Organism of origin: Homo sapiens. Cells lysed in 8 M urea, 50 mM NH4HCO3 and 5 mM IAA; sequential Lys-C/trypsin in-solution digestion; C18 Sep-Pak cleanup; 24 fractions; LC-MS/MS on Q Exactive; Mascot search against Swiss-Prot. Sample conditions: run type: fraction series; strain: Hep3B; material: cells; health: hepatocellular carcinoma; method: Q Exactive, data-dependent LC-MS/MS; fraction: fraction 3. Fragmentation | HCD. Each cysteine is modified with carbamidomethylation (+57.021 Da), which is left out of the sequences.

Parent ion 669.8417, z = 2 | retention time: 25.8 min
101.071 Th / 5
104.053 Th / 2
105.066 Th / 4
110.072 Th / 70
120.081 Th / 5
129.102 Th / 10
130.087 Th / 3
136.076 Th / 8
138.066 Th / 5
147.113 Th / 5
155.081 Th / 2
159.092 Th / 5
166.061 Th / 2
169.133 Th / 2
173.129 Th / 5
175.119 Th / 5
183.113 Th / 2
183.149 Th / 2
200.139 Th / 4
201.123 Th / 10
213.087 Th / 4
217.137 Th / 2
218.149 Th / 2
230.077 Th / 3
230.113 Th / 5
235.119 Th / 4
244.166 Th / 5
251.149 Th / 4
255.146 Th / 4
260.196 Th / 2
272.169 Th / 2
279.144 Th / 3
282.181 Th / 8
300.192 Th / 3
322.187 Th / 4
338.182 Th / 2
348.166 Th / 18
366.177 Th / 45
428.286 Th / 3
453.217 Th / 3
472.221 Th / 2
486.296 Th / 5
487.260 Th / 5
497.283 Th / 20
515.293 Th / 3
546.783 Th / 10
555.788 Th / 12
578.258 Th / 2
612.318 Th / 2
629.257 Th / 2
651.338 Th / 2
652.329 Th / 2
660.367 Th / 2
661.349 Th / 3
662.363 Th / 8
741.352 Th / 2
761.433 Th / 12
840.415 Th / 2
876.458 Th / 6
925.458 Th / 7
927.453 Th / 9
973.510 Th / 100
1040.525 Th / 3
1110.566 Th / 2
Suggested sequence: DLHPDVFATAPR, very strong, 99%
Molecular formula: C60H91N17O18 | Error: -3.0 ppm | Intensity explained: 70% | Backbone bonds with an ion: 8 of 11 | Protein match: Large ribosomal subunit protein uL4m (MRPL4, Q9BYD3) | Species: Homo sapiens | Residues the ladder does not order: D1-L2, A8-A10
Fragment annotation: y1 (175.12) | y2 (272.17) | y5 (515.29) | y6 (662.36) | y7 (761.43) | y8 (876.46) | y9 (973.51) | y9++ (487.26) | y10 (1110.57) | y10++ (555.79) | b3 (366.18) | b5 (578.26) | y2-NH3 (255.15) | y5-H2O (497.28) | y10-H2O++ (546.78) | b3-H2O (348.17) | a2 (201.12) | a3 (338.18) | int(PD) (213.09) | int(HP) (235.12) | int(LH) (251.15) | imm. H (110.07) | imm. F (120.08)